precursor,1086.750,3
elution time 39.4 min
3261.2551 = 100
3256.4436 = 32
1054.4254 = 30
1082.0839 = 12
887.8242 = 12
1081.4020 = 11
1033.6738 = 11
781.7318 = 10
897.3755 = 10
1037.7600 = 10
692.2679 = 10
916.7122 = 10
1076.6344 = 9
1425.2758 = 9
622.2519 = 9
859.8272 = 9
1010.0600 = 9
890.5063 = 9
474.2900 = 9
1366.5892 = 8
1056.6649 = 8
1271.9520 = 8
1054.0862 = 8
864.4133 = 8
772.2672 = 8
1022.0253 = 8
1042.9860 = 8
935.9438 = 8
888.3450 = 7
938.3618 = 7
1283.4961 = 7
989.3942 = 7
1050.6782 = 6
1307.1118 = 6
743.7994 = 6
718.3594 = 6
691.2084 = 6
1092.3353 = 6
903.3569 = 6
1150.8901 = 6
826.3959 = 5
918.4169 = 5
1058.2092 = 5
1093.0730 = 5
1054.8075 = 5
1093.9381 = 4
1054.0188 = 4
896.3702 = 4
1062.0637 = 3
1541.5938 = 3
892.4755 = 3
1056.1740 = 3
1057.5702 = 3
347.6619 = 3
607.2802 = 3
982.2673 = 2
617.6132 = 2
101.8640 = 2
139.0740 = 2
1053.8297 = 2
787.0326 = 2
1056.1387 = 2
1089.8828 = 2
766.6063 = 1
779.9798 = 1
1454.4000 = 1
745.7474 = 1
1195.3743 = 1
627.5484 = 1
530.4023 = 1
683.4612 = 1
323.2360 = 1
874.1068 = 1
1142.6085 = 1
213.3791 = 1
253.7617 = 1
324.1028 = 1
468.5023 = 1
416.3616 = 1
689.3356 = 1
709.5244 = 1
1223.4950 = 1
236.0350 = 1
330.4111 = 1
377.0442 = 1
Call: TEQDHYETDYTTGGES[+79.9663]C[+57.0215]DELEEDWIR, 50%; or something else, 50%
Measured neutral mass: 3257.228 Da
Marked peaks: 474.2900 [y3], 718.3594 [y5], 887.8242 [y14^2], 938.3618 [y15^2], 1010.0600 [y24^3], 903.3569 [b7], 692.2679 [b11^2], 1541.5938 [b13], 1054.0862 [parent-H3PO4^3]

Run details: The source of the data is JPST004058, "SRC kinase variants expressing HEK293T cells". The sample is from Homo sapiens. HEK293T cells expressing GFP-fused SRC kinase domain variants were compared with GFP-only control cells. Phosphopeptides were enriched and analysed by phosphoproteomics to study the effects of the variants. Recorded for this sample: strain: HEK293T; material: cell lysate; extract: TiO2 phosphopeptide enrichment. Protein cleavage by trypsin.